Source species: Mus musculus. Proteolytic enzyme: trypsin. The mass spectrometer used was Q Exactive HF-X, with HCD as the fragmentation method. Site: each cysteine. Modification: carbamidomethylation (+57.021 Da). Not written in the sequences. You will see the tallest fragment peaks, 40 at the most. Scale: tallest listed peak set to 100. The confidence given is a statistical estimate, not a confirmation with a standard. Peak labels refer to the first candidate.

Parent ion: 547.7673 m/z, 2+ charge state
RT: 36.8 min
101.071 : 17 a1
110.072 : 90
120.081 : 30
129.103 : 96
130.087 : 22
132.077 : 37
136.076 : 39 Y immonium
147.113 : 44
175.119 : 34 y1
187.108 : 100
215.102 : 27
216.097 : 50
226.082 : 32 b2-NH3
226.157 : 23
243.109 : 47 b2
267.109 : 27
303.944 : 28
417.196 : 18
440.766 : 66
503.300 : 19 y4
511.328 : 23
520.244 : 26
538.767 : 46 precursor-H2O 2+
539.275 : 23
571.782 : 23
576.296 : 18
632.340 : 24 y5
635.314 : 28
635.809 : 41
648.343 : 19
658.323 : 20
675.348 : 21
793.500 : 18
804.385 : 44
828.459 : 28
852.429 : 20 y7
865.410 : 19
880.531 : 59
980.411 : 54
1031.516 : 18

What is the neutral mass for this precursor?
1093.520 Da; that is (m/z − 1.00728) times 2.

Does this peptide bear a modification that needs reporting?
None.

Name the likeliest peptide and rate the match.
QNGYESLQR
Match confidence: 99%

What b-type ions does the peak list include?
b2.

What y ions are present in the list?
y1, y4, y5 and y7.

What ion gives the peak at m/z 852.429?
You are looking at y7 at m/z 852.429, which corresponds to the last 7 residues (GYESLQR), charge 1+.